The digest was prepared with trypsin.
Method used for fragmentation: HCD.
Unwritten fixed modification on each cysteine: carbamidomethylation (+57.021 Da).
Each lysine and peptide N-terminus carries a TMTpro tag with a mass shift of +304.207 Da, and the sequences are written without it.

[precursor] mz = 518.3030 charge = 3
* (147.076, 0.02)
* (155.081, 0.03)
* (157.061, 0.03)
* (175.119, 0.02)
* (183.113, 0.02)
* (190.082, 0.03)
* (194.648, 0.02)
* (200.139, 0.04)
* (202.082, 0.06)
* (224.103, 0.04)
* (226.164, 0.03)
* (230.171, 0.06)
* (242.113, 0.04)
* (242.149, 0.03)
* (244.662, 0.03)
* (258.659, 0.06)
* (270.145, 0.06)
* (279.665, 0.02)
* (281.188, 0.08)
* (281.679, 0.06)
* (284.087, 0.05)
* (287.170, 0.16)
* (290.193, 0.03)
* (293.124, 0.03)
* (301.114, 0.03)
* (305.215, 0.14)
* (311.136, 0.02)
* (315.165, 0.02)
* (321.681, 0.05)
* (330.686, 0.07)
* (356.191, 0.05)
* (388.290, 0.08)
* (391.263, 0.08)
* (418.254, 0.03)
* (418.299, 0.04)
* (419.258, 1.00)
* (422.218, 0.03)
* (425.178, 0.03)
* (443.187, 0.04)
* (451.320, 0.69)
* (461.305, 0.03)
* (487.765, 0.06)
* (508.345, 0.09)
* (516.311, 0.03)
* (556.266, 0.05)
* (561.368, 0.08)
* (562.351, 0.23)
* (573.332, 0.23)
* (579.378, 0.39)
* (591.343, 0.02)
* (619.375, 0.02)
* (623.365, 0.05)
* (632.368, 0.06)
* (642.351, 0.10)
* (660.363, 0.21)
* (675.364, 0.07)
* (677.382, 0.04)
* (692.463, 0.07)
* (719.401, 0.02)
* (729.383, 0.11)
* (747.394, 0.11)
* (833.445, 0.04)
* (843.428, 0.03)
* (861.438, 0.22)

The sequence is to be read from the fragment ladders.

Precursor at m/z 518.3030 and 3+, hence neutral mass 1551.887 Da.

From a start of water plus a proton (19.018), the y ions read from the C-terminal end:
y1 451.320: +432.302 = K(+304.21)
y2 579.378: +128.058 = Q
y3 692.463: +113.085 = L/I
Between the last y ion and the whole peptide (MH+): 860.43 = an open gap

b ladder as read from the N-terminus, with a proton (1.007) as the base:
b1 419.258: +418.251 = N with the terminal +304.21
b2 516.311: +97.053 = P
b3 573.332: +57.021 = G
b4 660.363: +87.031 = S
b5 747.394: +87.031 = S
b6 861.438: +114.044 = N
Interval from the last b ion to the full peptide (MH+ less H2O): 673.45 = an open gap

Matched to NPGSSNLQK, 1551.887 Da calc. The mass differences alone cannot distinguish L from I.

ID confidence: 0.99
Matched peaks: 155.08 -> internal-PG, 202.08 -> internal-SN, 224.10 -> internal-PGS-H2O, 226.16 -> y1^2, 242.11 -> internal-PGS, 242.15 -> internal-LQ, 281.68 -> y2-NH3^2, 290.19 -> y2^2, 305.22 -> tag ion, 315.17 -> internal-SNL, 356.19 -> internal-NLQ, 391.26 -> a1, 419.26 -> b1, 443.19 -> internal-PGSSN, 451.32 -> y1, 516.31 -> b2, 561.37 -> y2-H2O, 562.35 -> y2-NH3, 573.33 -> b3, 579.38 -> y2, 632.37 -> a4, 642.35 -> b4-H2O, 660.36 -> b4, 692.46 -> y3, 719.40 -> a5, 729.38 -> b5-H2O, 747.39 -> b5, 833.45 -> a6, 843.43 -> b6-H2O, 861.44 -> b6